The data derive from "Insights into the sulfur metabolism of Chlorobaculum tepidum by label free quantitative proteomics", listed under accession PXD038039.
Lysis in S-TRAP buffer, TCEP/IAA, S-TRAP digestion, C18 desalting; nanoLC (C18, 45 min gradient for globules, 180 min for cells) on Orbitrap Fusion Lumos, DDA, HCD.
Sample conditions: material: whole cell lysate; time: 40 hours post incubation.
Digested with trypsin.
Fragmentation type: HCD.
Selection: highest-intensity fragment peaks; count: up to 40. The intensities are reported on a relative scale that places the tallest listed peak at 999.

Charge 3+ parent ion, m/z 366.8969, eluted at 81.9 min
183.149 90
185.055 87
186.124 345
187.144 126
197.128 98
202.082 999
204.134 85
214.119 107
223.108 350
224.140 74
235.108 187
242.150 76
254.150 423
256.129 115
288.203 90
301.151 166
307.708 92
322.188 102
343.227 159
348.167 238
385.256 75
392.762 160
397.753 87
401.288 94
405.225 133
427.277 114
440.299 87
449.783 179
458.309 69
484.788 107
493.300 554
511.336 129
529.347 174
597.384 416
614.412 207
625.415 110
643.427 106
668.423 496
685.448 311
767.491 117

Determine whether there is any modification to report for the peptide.
Nope.

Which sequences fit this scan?
ISNVAGIIRR (0.99)

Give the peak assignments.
{"int AGI": 242.150, "int SNV": 301.151, "y5++": 307.708, "y6++": 343.227, "y7++": 392.762, "y3-NH3": 427.277, "int GIIR": 440.299, "y8++": 449.783, "y9-NH3++": 484.788, "y9++": 493.300, "y5-NH3": 597.384, "y5": 614.412, "y6-NH3": 668.423, "y6": 685.448, "y7-NH3": 767.491}

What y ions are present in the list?
y5, y6, y7, y8 and y9.

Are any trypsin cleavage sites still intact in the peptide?
1, after R9.

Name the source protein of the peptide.
Aspartokinase/homoserine dehydrogenase (CT2030, Q8KAX1), residues 17 to 26.